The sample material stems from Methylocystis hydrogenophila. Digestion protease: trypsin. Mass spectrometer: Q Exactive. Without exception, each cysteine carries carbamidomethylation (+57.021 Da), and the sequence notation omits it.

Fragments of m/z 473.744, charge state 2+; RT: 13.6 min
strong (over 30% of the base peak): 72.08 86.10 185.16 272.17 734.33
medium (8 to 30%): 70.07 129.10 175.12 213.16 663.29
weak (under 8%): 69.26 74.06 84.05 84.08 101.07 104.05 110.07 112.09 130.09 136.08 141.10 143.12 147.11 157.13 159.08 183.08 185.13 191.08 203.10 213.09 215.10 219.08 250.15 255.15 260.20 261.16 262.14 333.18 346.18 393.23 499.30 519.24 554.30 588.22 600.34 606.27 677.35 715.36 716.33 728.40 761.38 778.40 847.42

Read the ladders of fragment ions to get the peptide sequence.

Given a precursor m/z of 473.744 and a charge of 2+, the neutral mass equals 945.473 Da.

y series from the C-terminal end, starting value H2O + H+ (19.018):
y1 147.11: +128.09 = K
y2 262.14: +115.03 = D
y3 333.18: +71.04 = A
y? 519.24: +186.06 = tentatively W, or A + D, or E + G, order unknown
y? 606.27: +87.03 = S
y? 663.29: +57.02 = G
y? 734.33: +71.04 = A
y? 847.42: +113.09 = L/I
The gap from the last y ion to the whole peptide (MH+) is 99.06, which corresponds to V

Result: VLAGS[186.06 Da]ADK, incomplete where a mass is shown. L stands for leucine or isoleucine, which have the same mass.

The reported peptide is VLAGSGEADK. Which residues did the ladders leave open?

The gap of 186.06 is GE, calculated 186.064.
Total: 945.477 Da calculated, 945.473 Da from the precursor.

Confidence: 0.99
Interpreted peaks: y1 (147.11); y2 (262.14); y3 (333.18); y5 (519.24); y6 (606.27); y7 (663.29); y8 (734.33); y9 (847.42); b2 (213.16); y1-H2O (129.10); y1-NH3 (130.09); y8-H2O (716.33); a2 (185.16); int(LA-CO) (157.13); int(LA) (185.13); imm V (72.08); imm E-H2O (84.05); imm K-NH3 (84.08); imm L/I (86.10)